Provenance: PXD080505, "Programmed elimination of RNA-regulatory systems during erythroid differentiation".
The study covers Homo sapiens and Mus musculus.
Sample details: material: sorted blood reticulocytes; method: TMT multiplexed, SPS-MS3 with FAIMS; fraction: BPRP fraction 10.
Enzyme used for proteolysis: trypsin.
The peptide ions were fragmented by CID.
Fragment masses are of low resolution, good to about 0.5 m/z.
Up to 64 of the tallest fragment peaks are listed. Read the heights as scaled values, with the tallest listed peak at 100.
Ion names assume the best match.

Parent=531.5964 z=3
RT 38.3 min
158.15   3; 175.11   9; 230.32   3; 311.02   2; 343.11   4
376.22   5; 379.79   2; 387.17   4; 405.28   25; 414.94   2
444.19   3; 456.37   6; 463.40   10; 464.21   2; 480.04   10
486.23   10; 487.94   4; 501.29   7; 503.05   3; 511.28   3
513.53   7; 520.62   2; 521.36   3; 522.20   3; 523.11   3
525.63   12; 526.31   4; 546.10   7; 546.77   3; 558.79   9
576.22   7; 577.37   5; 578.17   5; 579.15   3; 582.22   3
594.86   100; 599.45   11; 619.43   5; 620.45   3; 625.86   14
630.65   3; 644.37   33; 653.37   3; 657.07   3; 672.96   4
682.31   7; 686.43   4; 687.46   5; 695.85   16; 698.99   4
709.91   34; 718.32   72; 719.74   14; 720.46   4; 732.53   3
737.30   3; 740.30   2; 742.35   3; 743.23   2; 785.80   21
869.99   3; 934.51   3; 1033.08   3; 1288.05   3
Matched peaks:
y(1) 175.11
y(3) 405.28
y(5) 599.45
y(7)^2 444.19
y(8)^2 487.94
y(10)^2 625.86
b(2) 456.37
b(3) 619.43
b(8)^2 594.86
b(9)^2 644.37
b(10)^2 709.91
y(1)-17 158.15
precursor-18^3 525.63
Call: [TMT6plex]-ILYSQC[Carbamidomethyl]GDVMR, carrying a sodium ion in place of a proton (+21.982 Da) at an undetermined site, low
Neutral mass: 1591.767 Da